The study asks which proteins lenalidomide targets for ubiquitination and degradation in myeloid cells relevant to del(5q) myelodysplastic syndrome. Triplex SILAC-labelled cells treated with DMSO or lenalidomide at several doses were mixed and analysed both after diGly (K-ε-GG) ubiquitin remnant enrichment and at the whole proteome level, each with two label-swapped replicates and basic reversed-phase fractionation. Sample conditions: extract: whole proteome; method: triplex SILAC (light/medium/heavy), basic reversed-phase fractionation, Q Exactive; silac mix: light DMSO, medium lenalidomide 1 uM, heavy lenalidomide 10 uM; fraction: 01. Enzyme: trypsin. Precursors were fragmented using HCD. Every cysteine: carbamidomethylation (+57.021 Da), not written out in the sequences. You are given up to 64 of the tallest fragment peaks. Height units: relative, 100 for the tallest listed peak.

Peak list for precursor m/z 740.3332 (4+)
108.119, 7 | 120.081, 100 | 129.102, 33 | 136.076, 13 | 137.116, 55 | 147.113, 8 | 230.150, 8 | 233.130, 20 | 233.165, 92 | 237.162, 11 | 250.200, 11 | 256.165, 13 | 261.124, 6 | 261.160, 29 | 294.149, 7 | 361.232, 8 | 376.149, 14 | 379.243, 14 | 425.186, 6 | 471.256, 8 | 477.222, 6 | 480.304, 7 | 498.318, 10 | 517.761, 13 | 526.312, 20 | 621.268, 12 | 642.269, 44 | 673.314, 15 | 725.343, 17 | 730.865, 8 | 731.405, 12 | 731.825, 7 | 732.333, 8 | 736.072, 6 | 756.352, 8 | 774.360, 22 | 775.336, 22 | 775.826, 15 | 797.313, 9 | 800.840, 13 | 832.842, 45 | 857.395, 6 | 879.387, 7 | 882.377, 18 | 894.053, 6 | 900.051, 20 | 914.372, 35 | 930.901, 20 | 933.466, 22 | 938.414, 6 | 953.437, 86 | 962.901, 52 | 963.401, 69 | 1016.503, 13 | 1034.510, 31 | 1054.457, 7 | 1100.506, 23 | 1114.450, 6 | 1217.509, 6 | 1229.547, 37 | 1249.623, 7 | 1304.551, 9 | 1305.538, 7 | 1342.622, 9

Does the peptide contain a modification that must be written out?
Yes, namely oxidation on M25.

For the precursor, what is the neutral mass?
The neutral mass is 2957.304 Da, from (m/z − 1.00728) × 4.

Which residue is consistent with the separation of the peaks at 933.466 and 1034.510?
That is a gap of 101.044, so it matches threonine (T) (residue mass 101.048).

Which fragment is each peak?
y1 +K	147.113
y2 +M[Oxidation]	294.149
y3 +M	425.186
y6 +ENE	797.313
y8 +EK	1054.457
y9 +Y	1217.509
y10 +S	1304.551
y12^2 +SA	731.825
y13^2 +S	775.336
y14^2 +D	832.842
y15^2 +Y	914.372
y16^2 +P	962.901
y16^3	642.269
y19^2 +SDT	1114.450
y24^3	900.051
b2 +FL	261.160
b7	731.405
b9 +SD	933.466
b10 +T	1034.510
b10^2	517.761
y1-18	129.102
y2-64	230.150
y14-64^2	800.840
y15-64^2	882.377
y16-64^2	930.901
b10-18	1016.503
a2	233.165
p-17^4	736.072
int PY-28	233.130
int PY	261.124
int PYD	376.149
imm. F	120.081
imm. Y	136.076
y12^2 M+1	732.333
y16^2 M+1	963.401

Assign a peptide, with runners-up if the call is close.
FLGDKGLSDTPYDSSASYEKENEMM[Oxidation]K 0.85; FLGDKGLSDTPYDSSASYEKENEM[Oxidation]MK 0.15
These differ only in where the modification sits.

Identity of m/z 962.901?
Peak m/z 962.901 -> y16^2: the last 16 residues (PYDSSASYEKENEMMK), charge 2+.

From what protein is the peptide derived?
DNA-binding protein Ikaros (IKZF1, Q13422), residues 282 to 307.